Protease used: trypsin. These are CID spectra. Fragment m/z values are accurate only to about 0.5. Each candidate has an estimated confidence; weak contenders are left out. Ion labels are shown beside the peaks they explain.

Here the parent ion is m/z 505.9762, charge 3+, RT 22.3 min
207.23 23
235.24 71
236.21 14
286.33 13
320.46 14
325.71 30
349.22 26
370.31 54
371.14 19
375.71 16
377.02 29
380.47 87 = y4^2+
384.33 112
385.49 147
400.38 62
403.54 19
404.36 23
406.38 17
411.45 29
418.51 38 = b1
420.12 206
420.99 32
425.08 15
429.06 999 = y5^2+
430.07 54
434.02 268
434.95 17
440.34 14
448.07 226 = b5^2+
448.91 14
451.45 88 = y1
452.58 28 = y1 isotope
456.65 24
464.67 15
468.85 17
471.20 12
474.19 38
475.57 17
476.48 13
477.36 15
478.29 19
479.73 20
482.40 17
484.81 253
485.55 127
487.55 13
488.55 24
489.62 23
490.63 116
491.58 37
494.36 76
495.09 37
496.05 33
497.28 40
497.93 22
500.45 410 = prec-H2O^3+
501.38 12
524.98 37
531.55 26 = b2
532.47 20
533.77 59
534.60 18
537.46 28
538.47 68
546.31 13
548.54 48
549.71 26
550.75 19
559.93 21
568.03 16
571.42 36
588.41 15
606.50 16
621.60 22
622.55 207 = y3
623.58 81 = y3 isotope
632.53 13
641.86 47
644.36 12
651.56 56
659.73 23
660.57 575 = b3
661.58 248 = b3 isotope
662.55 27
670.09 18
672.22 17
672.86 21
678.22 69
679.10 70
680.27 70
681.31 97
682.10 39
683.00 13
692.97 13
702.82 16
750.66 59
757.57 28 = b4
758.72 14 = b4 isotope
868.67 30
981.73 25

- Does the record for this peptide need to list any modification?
  Yes, the peptide bears a TMTpro tag on the N-terminus and a TMTpro tag on K8.

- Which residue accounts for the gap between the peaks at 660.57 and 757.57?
  A difference of 97.00 is observed; it matches proline (P), residue mass 97.05.

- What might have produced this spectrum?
  (tmtpro)-ILEPHNGK(tmtpro)
Confidence in the match: fairly confident